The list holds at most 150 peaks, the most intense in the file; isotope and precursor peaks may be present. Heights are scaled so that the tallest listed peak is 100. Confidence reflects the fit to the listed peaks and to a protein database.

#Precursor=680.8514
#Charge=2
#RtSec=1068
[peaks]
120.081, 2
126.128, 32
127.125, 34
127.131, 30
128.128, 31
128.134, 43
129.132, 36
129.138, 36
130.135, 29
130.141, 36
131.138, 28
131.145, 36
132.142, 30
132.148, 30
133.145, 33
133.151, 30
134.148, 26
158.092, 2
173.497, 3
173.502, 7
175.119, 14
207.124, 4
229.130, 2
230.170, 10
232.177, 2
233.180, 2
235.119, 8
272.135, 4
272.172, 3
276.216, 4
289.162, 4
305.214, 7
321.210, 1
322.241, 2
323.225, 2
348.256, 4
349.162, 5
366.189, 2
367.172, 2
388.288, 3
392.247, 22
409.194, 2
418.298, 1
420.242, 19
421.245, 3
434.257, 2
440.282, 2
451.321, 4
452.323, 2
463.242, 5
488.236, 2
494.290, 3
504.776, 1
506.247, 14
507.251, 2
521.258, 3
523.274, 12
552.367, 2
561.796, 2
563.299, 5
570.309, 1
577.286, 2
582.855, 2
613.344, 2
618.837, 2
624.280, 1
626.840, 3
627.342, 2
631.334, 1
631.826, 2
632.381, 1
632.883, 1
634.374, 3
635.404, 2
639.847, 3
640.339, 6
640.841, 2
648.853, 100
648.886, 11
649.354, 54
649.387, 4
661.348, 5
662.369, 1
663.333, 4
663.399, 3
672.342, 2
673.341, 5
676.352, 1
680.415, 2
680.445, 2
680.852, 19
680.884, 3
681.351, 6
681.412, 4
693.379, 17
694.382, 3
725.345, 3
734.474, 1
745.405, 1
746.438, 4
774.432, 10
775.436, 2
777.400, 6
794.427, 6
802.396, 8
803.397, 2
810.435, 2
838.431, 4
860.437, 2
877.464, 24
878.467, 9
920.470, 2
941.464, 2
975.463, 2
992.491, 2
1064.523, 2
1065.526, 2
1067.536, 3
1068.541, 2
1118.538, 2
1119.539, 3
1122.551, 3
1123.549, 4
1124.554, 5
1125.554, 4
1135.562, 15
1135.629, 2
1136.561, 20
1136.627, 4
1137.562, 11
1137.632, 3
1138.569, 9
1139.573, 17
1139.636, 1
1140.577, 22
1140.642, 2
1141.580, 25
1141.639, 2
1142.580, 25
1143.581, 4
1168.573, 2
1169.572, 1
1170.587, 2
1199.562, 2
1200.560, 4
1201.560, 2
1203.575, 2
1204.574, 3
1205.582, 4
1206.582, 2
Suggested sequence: (+304.21)-DM(+15.99)TGLPHNR - 99%
Modifications: a TMTpro tag on the N-terminus and oxidation on M2
Chemical formula: C50[13C]7H94N16[15N]2O18S
Theoretical neutral mass: 1359.6890 Da
Mass error: -0.5 ppm
Share of listed intensity explained: 69%
Neutral mass: 1359.688 Da
Order not fixed by the main ion series: P6-H7
Labelled peaks:
126.13,tag reporter
127.13,tag reporter
127.13,tag reporter
128.13,tag reporter
128.13,tag reporter
129.13,tag reporter
129.14,tag reporter
130.14,tag reporter
130.14,tag reporter
131.14,tag reporter
131.15,tag reporter
132.14,tag reporter
132.15,tag reporter
133.15,tag reporter
133.15,tag reporter
134.15,tag reporter
158.09,y1-NH3
175.12,y1
272.14,y2-NH3
289.16,y2
305.21,intact tag
349.16,int. PHN
392.25,a1
409.19,y3-NH3
420.24,b1
421.25,b1 13C
506.25,y4-NH3
507.25,y4-NH3 13C
523.27,y4
648.85,precursor-CH4SO++
649.35,precursor-CH4SO++ 13C
661.35,b4-CH4SO
672.34,precursor-NH3++
676.35,y6-NH3
680.85,precursor++
681.35,precursor++ 13C
693.38,y6
694.38,y6 13C
725.35,b4
774.43,b5-CH4SO
775.44,b5-CH4SO 13C
777.40,y7-NH3
794.43,y7
810.44,a5
838.43,b5
877.46,y8-CH4SO
878.47,y8-CH4SO 13C
941.46,y8
1168.57,b8-H2O
1169.57,b8-H2O 13C

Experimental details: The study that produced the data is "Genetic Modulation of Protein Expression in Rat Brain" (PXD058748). The sample material stems from Rattus norvegicus. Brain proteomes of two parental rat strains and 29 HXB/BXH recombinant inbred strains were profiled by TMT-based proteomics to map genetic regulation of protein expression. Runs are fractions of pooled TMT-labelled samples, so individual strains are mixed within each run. The peptides result from digestion with trypsin. The mass spectrometer used was Orbitrap Fusion, with HCD as the fragmentation method.